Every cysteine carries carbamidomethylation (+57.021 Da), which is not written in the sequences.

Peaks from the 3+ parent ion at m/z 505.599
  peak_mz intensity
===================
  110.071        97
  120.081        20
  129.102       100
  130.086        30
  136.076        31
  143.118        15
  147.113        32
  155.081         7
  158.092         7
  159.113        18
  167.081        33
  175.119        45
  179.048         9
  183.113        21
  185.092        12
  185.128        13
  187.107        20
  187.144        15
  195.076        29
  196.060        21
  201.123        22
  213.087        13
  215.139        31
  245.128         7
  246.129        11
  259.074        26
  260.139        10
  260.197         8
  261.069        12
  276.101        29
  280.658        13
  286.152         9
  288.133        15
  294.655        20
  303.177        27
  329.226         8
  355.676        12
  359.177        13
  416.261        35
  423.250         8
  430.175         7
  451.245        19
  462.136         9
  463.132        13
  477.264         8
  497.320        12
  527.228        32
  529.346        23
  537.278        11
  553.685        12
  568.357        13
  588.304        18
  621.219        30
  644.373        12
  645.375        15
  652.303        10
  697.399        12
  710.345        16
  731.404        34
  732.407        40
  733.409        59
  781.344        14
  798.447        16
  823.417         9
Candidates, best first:
- RFFHETEAPRPK | confident, 99%
Mods: none
Explained intensity: 30%
Source protein: NADH dehydrogenase [ubiquinone] 1 alpha subcomplex subunit 6 (NDUFA6, Q02366)
Residues: 105-116
Taxon: Bos taurus
Neutral mass: 1513.775 Da
Specificity: one end was not made by the enzyme
Residues the ladder does not order: R1-F3, P9-P11
Fragment assignments: 129.102 [y1-H2O], 110.071 [immonium H], 147.113 [y1], 130.086 [y1-NH3], 120.081 [immonium F], 294.655 [b4^2], 451.245 [b3], 588.304 [b4], 798.447 [y7], 359.177 [b5^2], 568.357 [y5], 497.320 [y4], 697.399 [y6], 423.250 [a3]

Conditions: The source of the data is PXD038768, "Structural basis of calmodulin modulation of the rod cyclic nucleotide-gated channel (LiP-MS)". The sample is from Bos taurus. The sample: material: rod outer segment membranes. The digesting enzyme was trypsin. Measured on Orbitrap Exploris 480 (HCD).